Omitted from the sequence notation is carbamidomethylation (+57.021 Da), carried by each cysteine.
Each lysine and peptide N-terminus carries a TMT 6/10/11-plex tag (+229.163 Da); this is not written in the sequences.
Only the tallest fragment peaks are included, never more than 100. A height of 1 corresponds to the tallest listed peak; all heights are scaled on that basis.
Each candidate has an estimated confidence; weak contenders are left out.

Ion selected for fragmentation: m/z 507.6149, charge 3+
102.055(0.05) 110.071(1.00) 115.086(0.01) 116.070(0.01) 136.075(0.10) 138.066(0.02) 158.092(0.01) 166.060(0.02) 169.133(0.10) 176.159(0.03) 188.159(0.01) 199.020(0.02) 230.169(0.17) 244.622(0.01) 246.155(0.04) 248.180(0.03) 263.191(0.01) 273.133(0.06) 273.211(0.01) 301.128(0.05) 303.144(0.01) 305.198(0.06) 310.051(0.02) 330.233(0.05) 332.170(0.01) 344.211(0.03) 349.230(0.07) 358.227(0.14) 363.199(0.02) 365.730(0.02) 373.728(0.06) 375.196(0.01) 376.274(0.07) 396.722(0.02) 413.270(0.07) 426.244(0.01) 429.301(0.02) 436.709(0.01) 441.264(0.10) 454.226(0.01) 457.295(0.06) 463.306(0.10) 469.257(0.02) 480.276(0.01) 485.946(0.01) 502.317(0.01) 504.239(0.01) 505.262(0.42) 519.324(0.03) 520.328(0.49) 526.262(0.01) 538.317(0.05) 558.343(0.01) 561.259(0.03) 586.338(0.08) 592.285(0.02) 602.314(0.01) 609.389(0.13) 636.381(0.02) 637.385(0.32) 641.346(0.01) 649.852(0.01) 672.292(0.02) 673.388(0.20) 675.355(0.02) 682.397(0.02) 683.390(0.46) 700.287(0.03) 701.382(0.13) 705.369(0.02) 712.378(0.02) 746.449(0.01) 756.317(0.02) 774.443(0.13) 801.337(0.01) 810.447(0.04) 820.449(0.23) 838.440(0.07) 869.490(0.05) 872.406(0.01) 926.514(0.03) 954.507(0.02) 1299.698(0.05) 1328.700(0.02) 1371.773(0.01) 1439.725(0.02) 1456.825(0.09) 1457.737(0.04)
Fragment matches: 110.071: imm H | 136.075: imm Y | 230.169: cleaved tag | 273.133: int HY-CO | 301.128: int HY | 330.233: a1 | 358.227: b1 | 376.274: y1 | 441.264: b2-CH4SO | 463.306: y2 | 502.317: y3-H2O | 505.262: b2 | 520.328: y3 | 538.317: b3-CH4SO | 602.314: b3 | 637.385: b4-CH4SO | 673.388: a4 | 683.390: y4 | 701.382: b4 | 774.443: b5-CH4SO | 810.447: a5 | 820.449: y5 | 838.440: b5
Candidates, best first:
#1 QM[+15.9949]PVHYGSK (0.99)
Mods: oxidation on M2
Monoisotopic mass: 1519.8223 Da
Precursor error: +0.4 ppm
Intensity explained: 71%
Backbone bonds with an ion: 8 of 8
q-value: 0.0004
Protein's organism: Nematostella vectensis
Neutral mass: 1519.823 Da
Order not shown by the fragments: none

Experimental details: Sample organism: Nematostella vectensis. Digestion enzyme: trypsin. Note that the instrument was Q Exactive.